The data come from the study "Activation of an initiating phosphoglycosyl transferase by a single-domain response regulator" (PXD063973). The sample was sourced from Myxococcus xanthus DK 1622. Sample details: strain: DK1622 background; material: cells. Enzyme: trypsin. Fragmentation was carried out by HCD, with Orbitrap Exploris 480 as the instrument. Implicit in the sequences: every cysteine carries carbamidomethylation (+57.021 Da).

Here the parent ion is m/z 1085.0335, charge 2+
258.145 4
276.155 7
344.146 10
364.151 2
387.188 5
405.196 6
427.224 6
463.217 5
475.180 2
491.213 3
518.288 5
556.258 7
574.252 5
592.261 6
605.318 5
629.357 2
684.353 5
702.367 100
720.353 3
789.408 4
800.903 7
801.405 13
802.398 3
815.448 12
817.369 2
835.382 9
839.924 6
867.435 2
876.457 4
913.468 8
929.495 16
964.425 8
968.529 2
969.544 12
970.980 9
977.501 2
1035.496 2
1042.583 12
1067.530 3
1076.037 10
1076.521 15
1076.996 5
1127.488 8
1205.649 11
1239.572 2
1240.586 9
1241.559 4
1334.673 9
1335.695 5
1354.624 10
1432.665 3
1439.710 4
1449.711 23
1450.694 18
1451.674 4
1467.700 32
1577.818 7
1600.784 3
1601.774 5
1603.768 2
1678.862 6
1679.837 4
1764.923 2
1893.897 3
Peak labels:
258.145 → y2-H2O
276.155 → y2
344.146 → b3
364.151 → internal DFT
387.188 → y3-H2O
405.196 → y3
463.217 → a4
491.213 → b4
518.288 → y4
556.258 → internal PSLEE
574.252 → b5-H2O
592.261 → b5
605.318 → y5
684.353 → y6-H2O
702.367 → y6
720.353 → b6
789.408 → y13(2+)
815.448 → y7
817.369 → b7-H2O
835.382 → b7
839.924 → y14(2+)
913.468 → y15(2+)
929.495 → y8
964.425 → b8
970.980 → y16(2+)
1035.496 → y17(2+)
1042.583 → y9
1076.037 → precursor-H2O(2+)
1076.521 → precursor-NH3(2+)
1127.488 → b9
1205.649 → y10
1240.586 → b10
1334.673 → y11
1354.624 → b11
1432.665 → y12-NH3
1439.710 → a12
1449.711 → y12
1450.694 → b12-NH3
1467.700 → b12
1577.818 → y13
1678.862 → y14
1893.897 → b16
Top candidate: VEDFTKDEYLNIPSLEEK [99%]
Mods: none; Elemental formula: C97H149N21O35; Precursor mass error: -0.0 ppm; Backbone bonds with an ion: 16 of 17; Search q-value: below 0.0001; Species: Myxococcus xanthus; Precursor neutral mass: 2168.052 Da; Order not fixed by the main ion series: E17-K18